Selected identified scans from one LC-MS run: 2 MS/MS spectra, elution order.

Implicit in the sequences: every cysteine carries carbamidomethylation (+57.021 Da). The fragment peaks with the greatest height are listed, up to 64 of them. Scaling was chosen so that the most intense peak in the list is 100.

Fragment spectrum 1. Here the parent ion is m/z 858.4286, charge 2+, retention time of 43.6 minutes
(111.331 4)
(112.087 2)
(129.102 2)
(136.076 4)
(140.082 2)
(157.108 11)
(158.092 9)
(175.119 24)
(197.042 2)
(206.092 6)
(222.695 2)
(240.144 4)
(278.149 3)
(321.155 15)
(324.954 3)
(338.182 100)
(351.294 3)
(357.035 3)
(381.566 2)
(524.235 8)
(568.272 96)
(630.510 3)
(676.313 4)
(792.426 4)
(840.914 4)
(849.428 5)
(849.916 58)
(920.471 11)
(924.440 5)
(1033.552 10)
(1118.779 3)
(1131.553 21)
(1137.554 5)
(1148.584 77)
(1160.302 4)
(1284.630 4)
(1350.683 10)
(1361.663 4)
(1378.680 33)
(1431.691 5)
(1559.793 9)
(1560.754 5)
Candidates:
1. RQFFNVQLDTEYR: 99%
Theoretical neutral mass: 1714.8427 Da | Protein: StAR-related lipid transfer protein 7, mitochondrial (STARD7, Q9NQZ5) | Protein positions: 177-189 | Protein's organism: Homo sapiens
Identified fragments: 175.119 -> y1 | 338.182 -> y2 | 568.272 -> y4 | 924.440 -> y7 | 1137.554 -> y9 | 1284.630 -> y10 | 1431.691 -> y11 | 792.426 -> b6 | 920.471 -> b7 | 1033.552 -> b8 | 1148.584 -> b9 | 1378.680 -> b11 | 157.108 -> y1-H2O | 158.092 -> y1-NH3 | 321.155 -> y2-NH3 | 676.313 -> b5-NH3 | 1131.553 -> b9-NH3 | 1361.663 -> b11-NH3 | 1350.683 -> a11 | 849.428 -> precursor-H2O^2 | 849.916 -> precursor-NH3^2 | 112.087 -> Imm-R-NH3 | 136.076 -> Imm-Y

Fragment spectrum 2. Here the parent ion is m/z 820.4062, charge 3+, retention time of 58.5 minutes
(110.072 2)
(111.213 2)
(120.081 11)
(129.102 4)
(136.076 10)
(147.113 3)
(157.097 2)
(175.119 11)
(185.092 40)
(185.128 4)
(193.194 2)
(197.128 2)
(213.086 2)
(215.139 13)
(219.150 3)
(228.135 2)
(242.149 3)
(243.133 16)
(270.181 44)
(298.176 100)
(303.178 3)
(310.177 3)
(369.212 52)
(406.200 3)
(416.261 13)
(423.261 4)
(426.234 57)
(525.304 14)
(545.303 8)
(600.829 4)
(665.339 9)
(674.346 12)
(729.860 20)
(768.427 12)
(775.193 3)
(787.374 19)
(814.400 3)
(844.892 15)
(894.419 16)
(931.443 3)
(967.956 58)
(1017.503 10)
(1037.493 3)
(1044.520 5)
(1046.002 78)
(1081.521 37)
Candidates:
1. [Acetyl]-ALAGVFVWDEERIQEEELQR: 85%
Theoretical neutral mass: 2458.2129 Da | Protein: StAR-related lipid transfer protein 7, mitochondrial (STARD7, Q9NQZ5) | Protein positions: 78-97 | Protein's organism: Homo sapiens
Identified fragments: 175.119 -> y1 | 303.178 -> y2 | 416.261 -> y3 | 545.303 -> y4 | 674.346 -> y5 | 931.443 -> y7 | 665.339 -> y10^2 | 729.860 -> y11^2 | 787.374 -> y12^2 | 1081.521 -> y17^2 | 298.176 -> b3 | 270.181 -> a3 | 814.400 -> precursor-H2O^3 | 129.102 -> int GV-CO | 157.097 -> int GV | 185.128 -> int LA | 215.139 -> int EL-CO | 228.135 -> int AGV | 242.149 -> int IQ | 243.133 -> int EL | 120.081 -> Imm-F

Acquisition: Sample organism: Homo sapiens. Fragmentation used: HCD.